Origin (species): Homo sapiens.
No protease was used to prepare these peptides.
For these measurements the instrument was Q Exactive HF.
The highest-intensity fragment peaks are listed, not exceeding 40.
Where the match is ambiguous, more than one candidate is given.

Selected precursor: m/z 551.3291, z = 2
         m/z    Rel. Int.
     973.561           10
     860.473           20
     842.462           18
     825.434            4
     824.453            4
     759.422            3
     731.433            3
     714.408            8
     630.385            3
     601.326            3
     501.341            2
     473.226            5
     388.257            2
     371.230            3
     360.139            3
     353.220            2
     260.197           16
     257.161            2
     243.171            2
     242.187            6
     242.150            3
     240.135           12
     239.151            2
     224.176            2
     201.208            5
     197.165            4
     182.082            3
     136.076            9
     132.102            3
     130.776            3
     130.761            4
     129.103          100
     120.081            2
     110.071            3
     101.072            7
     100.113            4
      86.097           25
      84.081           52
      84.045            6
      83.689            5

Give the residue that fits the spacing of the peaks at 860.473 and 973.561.
The distance between the peaks is 113.088, which fits the residue mass of leucine or isoleucine (L/I), 113.084.

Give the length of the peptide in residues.
9 amino acid residues.

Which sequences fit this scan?
KLTEELQKL - confident

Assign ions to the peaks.
84.045 Imm-E-H2O, 84.081 Imm-K-NH3, 86.097 Imm-L/I, 101.072 Imm-Q, 132.102 y1, 224.176 b2-H2O, 242.187 b2, 243.171 y2-NH3, 260.197 y2, 360.139 int. TEE, 371.230 y3-NH3, 388.257 y3, 473.226 int. LTEE, 501.341 y4, 601.326 b5, 630.385 y5, 714.408 b6, 759.422 y6, 824.453 b7-H2O, 825.434 b7-NH3, 842.462 b7, 860.473 y7, 973.561 y8

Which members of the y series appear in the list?
y1, y2, y3, y4, y5, y6, y7 and y8.

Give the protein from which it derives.
Centriolin (CNTRL, Q7Z7A1), residues 1542 to 1550.

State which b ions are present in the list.
b2, b5, b6 and b7.

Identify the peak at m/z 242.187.
m/z 242.187 is assigned as b2, that is, the first 2 residues (KL), charge 1+.